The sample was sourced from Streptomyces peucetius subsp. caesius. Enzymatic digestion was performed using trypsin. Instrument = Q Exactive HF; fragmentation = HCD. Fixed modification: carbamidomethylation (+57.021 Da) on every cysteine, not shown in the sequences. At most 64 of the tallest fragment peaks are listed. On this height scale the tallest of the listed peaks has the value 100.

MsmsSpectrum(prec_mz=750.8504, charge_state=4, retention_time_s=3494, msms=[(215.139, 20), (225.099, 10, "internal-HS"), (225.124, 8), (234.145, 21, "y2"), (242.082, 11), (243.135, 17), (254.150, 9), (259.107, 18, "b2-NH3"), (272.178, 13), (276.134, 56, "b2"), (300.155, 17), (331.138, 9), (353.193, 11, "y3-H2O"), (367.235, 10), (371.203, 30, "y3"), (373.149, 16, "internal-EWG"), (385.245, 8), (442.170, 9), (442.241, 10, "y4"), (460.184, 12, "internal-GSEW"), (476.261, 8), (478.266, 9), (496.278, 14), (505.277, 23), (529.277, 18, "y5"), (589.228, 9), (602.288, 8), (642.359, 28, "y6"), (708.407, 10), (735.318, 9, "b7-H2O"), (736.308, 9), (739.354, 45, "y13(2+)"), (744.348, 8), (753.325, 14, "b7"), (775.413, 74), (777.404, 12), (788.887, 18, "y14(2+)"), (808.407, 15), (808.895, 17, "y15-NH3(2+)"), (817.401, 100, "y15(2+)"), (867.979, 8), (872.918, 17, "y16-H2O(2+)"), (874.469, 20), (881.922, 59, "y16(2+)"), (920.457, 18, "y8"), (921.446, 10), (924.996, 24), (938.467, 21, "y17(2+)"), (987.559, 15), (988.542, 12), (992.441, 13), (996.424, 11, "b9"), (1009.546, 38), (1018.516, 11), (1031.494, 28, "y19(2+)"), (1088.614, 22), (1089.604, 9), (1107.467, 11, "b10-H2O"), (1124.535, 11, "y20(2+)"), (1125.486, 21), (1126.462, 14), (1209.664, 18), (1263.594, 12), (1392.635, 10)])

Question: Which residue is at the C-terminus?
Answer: Lysine, K.

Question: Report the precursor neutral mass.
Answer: A neutral mass of 2999.372 Da follows from (m/z − 1.00728) × 4.

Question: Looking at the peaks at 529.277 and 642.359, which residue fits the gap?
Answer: The gap comes to 113.082. The residue that fits is leucine or isoleucine (L/I), residue mass 113.084.

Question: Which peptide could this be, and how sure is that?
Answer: FQFGGSEWGELEGVANRTDYDLSAHSK
Confidence in the match: near certain
Other possibilities: n/a
Another precursor seems to contribute: ELGITLVPYSPVGR (2+), giving 243.135 is b2, 300.155 is b3, 775.413 is y7, 987.559 is y9, 1088.614 is y10